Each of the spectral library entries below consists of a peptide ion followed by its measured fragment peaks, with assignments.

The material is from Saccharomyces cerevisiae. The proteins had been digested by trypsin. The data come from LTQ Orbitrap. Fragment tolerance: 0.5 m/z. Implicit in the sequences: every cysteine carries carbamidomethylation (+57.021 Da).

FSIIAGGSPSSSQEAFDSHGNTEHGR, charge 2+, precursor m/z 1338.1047
- [599.4 3] [y5]
- [622.4 6]
- [623.4 4]
- [713.7 3]
- [757.6 4]
- [770.5 19] [y7]
- [771.5 5] [y7 isotope]
- [800.5 3]
- [817.5 8]
- [834.4 2]
- [892.7 2]
- [907.4 9] [y8]
- [908.5 3] [y8 isotope]
- [918.7 3]
- [935.8 4]
- [936.7 20]
- [949.4 8]
- [950.5 2]
- [954.6 7]
- [963.3 4]
- [972.0 8] [y18++]
- [972.6 4]
- [976.4 8]
- [977.6 10]
- [994.5 100] [y9]
- [995.5 42] [y9 isotope]
- [996.6 4]
- [1015.7 4]
- [1035.3 4]
- [1044.0 5]
- [1044.8 4]
- [1063.9 8]
- [1072.7 18] [y21++]
- [1073.6 3]
- [1091.6 4] [b12]
- [1099.4 5]
- [1108.3 15] [y22++]
- [1109.5 14] [y10]
- [1110.5 5] [y10 isotope]
- [1146.7 3]
- [1150.4 3]
- [1155.9 5]
- [1164.7 10] [y23++]
- [1165.6 3]
- [1182.6 3]
- [1212.4 4]
- [1221.4 10] [y24++]
- [1256.2 6]
- [1256.8 8]
- [1257.8 5]
- [1260.7 3]
- [1276.9 3]
- [1278.7 5]
- [1293.9 5]
- [1294.9 25]
- [1296.0 2]
- [1296.7 3]
- [1299.0 3]
- [1302.6 4]
- [1303.5 4]
- [1304.8 3]
- [1305.8 4]
- [1308.0 6]
- [1308.8 7]
- [1309.7 4]
- [1310.5 4]
- [1311.8 14]
- [1312.8 5]
- [1314.6 4]
- [1315.3 2]
- [1316.6 2]
- [1319.9 7]
- [1320.5 85]
- [1321.5 40]
- [1323.8 4]
- [1327.6 10] [y12]
- [1328.7 4] [y12 isotope]
- [1456.7 6] [y13]
- [1457.8 3] [y13 isotope]
- [1549.8 3]
- [1566.9 5] [b16]
- [1567.8 3]
- [1663.7 9] [b17-H2O]
- [1664.7 4]
- [1671.7 5] [y15]
- [1681.7 20] [b17]
- [1682.7 15] [b17 isotope]
- [1683.7 3]
- [1758.8 4] [y16]
- [1759.8 4] [y16 isotope]
- [1845.9 2] [y17]
- [1887.9 3] [b19-H2O]
- [1888.9 4] [b19-NH3]
- [1905.9 8] [b19]
- [1907.0 5] [b19 isotope]
- [1925.2 5]
- [1926.1 3]
- [1942.9 20] [y18]
- [1944.0 14] [y18 isotope]
- [1945.1 3]
How sure: 0.99

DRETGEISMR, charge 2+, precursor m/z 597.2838
- [221.2 1]
- [255.2 2]
- [258.1 2]
- [272.2 1]
- [276.2 3]
- [391.4 1]
- [393.4 3] [y3]
- [401.3 1]
- [454.5 1]
- [462.4 2]
- [486.5 3]
- [489.3 1]
- [506.3 12] [y4]
- [514.7 1]
- [517.9 1]
- [531.1 6]
- [539.8 100] [y9++]
- [540.4 9]
- [555.7 1]
- [558.0 2]
- [564.4 10]
- [565.4 2]
- [566.6 3]
- [573.3 2]
- [574.2 1]
- [575.4 3]
- [578.5 2]
- [579.7 5]
- [580.3 2]
- [582.2 2]
- [585.3 1]
- [587.9 14] [parent-H2O++]
- [588.7 30]
- [609.5 1]
- [610.5 2]
- [635.4 1]
- [688.4 11] [b6]
- [689.3 1] [b6 isotope]
- [692.3 4] [y6]
- [713.4 2]
- [714.5 1]
- [737.4 1]
- [738.4 2]
- [739.5 2]
- [784.4 1]
- [793.4 6] [y7]
- [801.5 3] [b7]
- [851.6 3]
- [852.5 7]
- [853.5 3]
- [870.4 2]
- [888.6 2] [b8]
- [899.5 1]
- [904.5 4] [y8-H2O]
- [915.7 3]
- [916.5 5]
- [917.5 3]
- [922.6 7] [y8]
- [971.5 1]
- [991.6 2]
- [1019.5 5] [b9]
- [1027.7 1]
- [1028.6 2]
- [1046.7 1]
How sure: 0.99

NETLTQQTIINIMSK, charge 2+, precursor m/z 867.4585
- [267.2 6]
- [327.3 13] [b3-H2O]
- [365.2 19] [y3]
- [417.5 7]
- [440.3 7] [b4-H2O]
- [472.4 6]
- [502.4 7]
- [524.3 9] [y9++]
- [541.4 7] [b5-H2O]
- [559.4 7] [b5]
- [564.6 12]
- [590.4 5]
- [592.3 35] [y5]
- [607.5 6]
- [613.6 12]
- [631.5 12]
- [636.2 6]
- [638.7 11]
- [639.5 5]
- [644.3 15]
- [649.3 10]
- [667.3 21]
- [668.4 17]
- [669.4 10]
- [674.7 7]
- [676.1 9]
- [680.9 5]
- [683.6 7]
- [693.2 12]
- [695.2 8]
- [699.5 6]
- [701.6 18]
- [702.4 21]
- [703.5 8]
- [704.8 10]
- [705.6 22] [y6]
- [720.2 6]
- [721.5 7]
- [724.6 6]
- [728.4 5]
- [737.1 22]
- [738.2 11]
- [745.9 17] [y13++]
- [748.6 6]
- [752.6 10]
- [753.5 8]
- [754.6 8]
- [758.6 6]
- [760.8 12]
- [764.3 8]
- [766.6 8]
- [768.2 10]
- [780.1 10]
- [794.6 9]
- [795.4 13]
- [797.6 11]
- [801.1 6]
- [803.2 6]
- [814.3 8]
- [815.3 7]
- [818.7 15] [y7]
- [821.4 6]
- [822.2 6]
- [823.5 11]
- [824.7 10]
- [826.3 6]
- [830.9 10]
- [831.7 19]
- [838.3 33]
- [839.4 11]
- [848.5 58]
- [849.5 100]
- [850.6 22]
- [854.7 13]
- [857.6 18]
- [858.6 5]
- [859.2 7]
- [916.9 6]
- [919.6 18] [y8]
- [948.7 5]
- [1011.5 7] [b9-H2O]
- [1029.5 11] [b9]
- [1030.8 7]
- [1047.7 18] [y9]
- [1075.8 5]
- [1099.2 6]
- [1106.8 7]
- [1124.6 15] [b10-H2O]
- [1142.4 12]
- [1175.7 13] [y10]
- [1256.6 7] [b11]
- [1258.6 7] [y11-H2O]
- [1259.9 9]
- [1276.5 37] [y11]
- [1351.7 12] [b12-H2O]
- [1369.6 13] [b12]
- [1370.3 6]
- [1389.7 11] [y12]
- [1500.7 21] [b13]
- [1588.0 7] [b14]
How sure: 0.98